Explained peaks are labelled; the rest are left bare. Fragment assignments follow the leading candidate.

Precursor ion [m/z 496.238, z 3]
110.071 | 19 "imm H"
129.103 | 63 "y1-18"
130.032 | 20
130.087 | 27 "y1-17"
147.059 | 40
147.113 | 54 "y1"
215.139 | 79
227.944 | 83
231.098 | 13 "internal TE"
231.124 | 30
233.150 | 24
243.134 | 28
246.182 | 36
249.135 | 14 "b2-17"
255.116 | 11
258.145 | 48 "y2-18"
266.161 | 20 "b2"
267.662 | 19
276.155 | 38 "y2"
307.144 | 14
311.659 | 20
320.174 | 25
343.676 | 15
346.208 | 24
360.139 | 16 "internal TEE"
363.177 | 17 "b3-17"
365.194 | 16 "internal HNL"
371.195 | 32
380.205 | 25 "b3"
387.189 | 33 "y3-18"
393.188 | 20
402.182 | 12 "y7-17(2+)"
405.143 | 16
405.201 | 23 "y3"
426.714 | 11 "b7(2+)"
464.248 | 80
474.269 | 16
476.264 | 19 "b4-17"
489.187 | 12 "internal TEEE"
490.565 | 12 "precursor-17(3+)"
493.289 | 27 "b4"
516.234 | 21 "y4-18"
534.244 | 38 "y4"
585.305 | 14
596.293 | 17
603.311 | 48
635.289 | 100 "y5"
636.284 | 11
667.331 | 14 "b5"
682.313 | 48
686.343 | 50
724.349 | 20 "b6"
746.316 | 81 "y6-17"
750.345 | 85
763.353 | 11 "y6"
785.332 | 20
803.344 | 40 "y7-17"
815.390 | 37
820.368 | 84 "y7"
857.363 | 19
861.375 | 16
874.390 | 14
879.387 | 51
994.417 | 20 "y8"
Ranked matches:
#1 KHNLC(pam)GQTEEEK, strong
Modifications: propionamide on C5
Elemental formula: C60H99N19O23S
Calculated monoisotopic mass: 1485.6882 Da
Intensity explained: 47%
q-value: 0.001
Precursor neutral mass: 1485.692 Da

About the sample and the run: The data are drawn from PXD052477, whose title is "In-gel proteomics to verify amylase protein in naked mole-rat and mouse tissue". Species in the dataset: Mus musculus and Heterocephalus glaber. Recorded for this sample: extract: in-gel tryptic digest. Proteins were digested with trypsin. Instrument: Orbitrap Exploris 480; fragmentation: HCD.